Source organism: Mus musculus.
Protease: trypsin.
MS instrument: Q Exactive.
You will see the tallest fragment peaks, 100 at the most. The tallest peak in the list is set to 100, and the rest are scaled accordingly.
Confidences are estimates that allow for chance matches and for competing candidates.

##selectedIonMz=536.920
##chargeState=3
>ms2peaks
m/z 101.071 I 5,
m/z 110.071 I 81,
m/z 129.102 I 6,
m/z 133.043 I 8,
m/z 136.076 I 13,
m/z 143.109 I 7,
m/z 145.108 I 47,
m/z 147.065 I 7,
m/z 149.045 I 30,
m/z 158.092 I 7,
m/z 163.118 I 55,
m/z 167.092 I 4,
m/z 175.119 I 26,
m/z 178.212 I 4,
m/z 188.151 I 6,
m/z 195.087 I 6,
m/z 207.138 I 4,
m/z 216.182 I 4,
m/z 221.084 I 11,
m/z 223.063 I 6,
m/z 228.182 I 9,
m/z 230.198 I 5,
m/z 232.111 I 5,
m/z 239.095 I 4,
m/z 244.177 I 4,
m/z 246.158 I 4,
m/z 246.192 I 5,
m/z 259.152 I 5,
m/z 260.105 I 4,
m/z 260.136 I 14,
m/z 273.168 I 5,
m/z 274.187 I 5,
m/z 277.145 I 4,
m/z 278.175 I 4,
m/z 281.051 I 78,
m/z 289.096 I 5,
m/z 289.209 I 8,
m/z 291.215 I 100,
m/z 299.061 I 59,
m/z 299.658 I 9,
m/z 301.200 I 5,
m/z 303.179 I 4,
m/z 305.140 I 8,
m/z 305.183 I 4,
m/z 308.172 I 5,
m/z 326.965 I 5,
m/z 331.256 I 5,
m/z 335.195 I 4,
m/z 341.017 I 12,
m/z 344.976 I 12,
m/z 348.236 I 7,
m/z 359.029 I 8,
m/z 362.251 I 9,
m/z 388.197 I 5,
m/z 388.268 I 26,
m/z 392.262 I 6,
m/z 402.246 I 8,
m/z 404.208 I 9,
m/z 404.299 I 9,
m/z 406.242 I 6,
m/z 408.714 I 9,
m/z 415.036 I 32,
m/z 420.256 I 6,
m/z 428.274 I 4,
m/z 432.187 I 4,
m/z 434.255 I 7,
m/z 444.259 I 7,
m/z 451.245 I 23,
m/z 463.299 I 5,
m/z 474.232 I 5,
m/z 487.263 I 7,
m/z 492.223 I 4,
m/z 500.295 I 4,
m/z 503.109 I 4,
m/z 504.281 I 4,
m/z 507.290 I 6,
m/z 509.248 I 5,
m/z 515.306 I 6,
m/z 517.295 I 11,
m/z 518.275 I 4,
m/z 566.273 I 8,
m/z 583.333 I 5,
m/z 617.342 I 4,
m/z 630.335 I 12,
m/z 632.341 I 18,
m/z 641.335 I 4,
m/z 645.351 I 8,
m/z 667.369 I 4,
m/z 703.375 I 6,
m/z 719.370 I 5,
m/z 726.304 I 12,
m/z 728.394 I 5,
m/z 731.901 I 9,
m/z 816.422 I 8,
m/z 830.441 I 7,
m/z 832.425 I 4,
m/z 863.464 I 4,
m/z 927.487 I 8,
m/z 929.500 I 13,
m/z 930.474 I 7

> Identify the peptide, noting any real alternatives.
#1 [+144.1021]-C[+57.0215]VLQTHC[+57.0215]DC[+57.0215]K[+144.1021] | secure, 99%

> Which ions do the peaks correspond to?
101.071 = immonium Q, 110.071 = immonium H, 133.043 = immonium C(cam), 145.108 = whole tag, 274.187 = y1-NH3, 277.145 = a1, 291.215 = y1, 305.140 = b1, 404.208 = b2, 432.187 = y5^2, 451.245 = y2, 517.295 = b3, 566.273 = y3, 645.351 = b4, 726.304 = y4, 728.394 = b5-H2O